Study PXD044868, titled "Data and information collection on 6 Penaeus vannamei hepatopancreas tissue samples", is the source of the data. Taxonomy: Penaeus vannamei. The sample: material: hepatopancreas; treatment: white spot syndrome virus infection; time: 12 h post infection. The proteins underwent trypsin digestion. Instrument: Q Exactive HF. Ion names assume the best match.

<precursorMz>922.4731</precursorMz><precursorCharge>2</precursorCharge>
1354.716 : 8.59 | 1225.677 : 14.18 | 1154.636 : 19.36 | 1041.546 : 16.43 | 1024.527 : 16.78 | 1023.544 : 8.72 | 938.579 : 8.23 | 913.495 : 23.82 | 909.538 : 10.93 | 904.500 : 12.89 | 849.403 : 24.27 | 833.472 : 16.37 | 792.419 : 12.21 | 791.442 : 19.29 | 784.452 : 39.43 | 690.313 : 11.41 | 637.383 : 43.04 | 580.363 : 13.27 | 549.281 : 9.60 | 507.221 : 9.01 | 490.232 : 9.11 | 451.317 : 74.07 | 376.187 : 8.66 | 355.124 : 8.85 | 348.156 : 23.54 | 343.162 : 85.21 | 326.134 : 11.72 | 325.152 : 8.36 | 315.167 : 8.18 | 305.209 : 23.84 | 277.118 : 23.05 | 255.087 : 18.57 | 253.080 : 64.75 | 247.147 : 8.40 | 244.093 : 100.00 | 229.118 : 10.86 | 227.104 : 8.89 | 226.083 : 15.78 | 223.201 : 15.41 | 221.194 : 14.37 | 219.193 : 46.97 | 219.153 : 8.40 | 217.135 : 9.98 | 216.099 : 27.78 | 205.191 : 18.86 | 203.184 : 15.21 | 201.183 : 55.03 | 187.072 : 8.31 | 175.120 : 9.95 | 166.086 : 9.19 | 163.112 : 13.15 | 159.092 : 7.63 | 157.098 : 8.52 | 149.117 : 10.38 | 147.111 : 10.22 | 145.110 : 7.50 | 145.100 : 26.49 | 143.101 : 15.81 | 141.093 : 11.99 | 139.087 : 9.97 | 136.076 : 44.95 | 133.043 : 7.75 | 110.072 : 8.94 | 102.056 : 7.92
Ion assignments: y1 +K[iTRAQ8plex] (451.32); y2 +E (580.36); y3 +G (637.38); y4 +F (784.45); y5 +E (913.50); y6 +Q (1041.55); y7 +L (1154.64); y8 +A (1225.68); y9 +E (1354.72); b2 +NE (244.09); b3 +V (343.16); b4 +F (490.23); b6 +EA (690.31); y6-18 (1023.54); y6-17 (1024.53); y11-17^2+ (792.42); b2-18 (226.08); b3-18 (325.15); b3-17 (326.13); a2 (216.10); a3 (315.17); GE internal (187.07); EV internal (229.12); VF internal (247.15); FE internal (277.12); FEA internal (348.16); EVF internal (376.19); immonium E (102.06)
Possible identities: {"NEVFEALQEFGEK[iTRAQ8plex]": 0.99}
Chemical formula: C76[13C]7H126N19[15N]O27
Monoisotopic mass: 1842.9306 Da
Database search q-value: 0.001
Precursor neutral mass: 1842.932 Da
Order taken from the database: N1-E2